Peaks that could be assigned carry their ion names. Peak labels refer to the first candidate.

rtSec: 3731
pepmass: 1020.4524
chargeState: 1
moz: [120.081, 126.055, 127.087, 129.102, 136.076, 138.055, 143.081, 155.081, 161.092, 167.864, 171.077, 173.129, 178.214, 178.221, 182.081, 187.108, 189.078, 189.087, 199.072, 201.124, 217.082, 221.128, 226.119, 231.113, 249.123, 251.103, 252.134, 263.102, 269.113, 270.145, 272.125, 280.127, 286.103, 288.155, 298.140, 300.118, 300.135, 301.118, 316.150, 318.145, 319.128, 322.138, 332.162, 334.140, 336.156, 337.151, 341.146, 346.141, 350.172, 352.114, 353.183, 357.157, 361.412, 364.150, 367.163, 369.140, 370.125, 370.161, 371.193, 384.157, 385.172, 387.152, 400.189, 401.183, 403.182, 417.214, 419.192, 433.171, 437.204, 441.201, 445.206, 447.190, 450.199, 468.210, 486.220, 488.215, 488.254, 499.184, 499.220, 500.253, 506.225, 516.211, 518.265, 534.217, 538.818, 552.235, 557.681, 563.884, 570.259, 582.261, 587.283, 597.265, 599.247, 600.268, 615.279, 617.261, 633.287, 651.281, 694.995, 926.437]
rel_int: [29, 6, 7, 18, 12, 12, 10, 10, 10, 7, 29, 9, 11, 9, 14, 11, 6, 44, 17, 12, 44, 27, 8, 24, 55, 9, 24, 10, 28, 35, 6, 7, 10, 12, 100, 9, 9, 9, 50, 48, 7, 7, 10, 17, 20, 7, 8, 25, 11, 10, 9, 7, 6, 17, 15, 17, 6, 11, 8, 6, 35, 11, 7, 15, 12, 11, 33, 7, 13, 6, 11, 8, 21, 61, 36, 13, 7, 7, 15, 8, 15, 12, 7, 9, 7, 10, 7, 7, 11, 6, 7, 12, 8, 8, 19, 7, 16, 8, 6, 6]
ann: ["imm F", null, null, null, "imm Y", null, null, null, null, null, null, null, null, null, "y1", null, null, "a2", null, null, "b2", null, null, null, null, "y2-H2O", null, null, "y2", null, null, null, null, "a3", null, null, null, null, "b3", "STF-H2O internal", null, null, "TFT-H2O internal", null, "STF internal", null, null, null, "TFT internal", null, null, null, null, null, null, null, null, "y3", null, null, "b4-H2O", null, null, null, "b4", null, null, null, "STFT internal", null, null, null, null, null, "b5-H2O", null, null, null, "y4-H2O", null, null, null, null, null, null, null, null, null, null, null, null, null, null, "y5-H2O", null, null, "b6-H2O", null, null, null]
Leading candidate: DTVSTFTSY (secure)
Chemical formula: C45H65N9O18; Calculated monoisotopic mass: 1019.4448 Da; Matched intensity: 31%; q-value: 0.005; Protein match: 26S proteasome non-ATPase regulatory subunit 6 (PSMD6, Q15008); Residues: 203-211; Precursor neutral mass: 1019.445 Da

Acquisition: Sample: Homo sapiens. The sample: extract: HLA-I bound peptides (immunoprecipitation). The samples were not digested with a protease. The peptide ions were fragmented by HCD; the mass spectrometer was Orbitrap Fusion Lumos.